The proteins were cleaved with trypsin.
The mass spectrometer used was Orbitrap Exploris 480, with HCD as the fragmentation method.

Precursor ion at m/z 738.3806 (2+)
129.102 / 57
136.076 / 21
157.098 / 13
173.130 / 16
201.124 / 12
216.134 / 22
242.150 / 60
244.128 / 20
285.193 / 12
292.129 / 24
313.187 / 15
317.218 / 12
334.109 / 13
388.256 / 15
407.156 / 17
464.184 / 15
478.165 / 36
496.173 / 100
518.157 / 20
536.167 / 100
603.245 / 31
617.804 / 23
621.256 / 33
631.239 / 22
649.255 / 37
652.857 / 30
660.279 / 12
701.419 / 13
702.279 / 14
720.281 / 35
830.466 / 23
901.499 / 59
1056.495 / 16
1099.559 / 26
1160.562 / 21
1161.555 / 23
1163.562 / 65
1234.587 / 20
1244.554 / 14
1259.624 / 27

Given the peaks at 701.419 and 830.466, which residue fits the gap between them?
Delta = 129.047; match: glutamate (E) (residue mass 129.043).

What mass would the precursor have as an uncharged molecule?
The value is 1474.747 Da, the product of (m/z − 1.00728) and 2.

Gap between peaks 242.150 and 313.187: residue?
Measured gap 71.037 versus residue mass 71.037: a match to alanine (A).

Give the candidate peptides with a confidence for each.
AGLAN[Deamidated]M[Oxidation]AEEALAGLK
P(correct): 90%

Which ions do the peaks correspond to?
129.102 -> y1-H2O, 242.150 -> b3, 285.193 -> a4, 313.187 -> b4, 317.218 -> y3, 334.109 -> AN[Deamidated]M[Oxidation] internal, 388.256 -> y4, 617.804 -> y12²⁺, 701.419 -> y7, 830.466 -> y8, 901.499 -> y9, 1099.559 -> y11-CH4SO, 1163.562 -> y11

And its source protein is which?
Uncharacterized protein (SAMN02745219_03056, A0A1M6L4V5, Desulfofundulus thermosubterraneus), residues 20 to 34.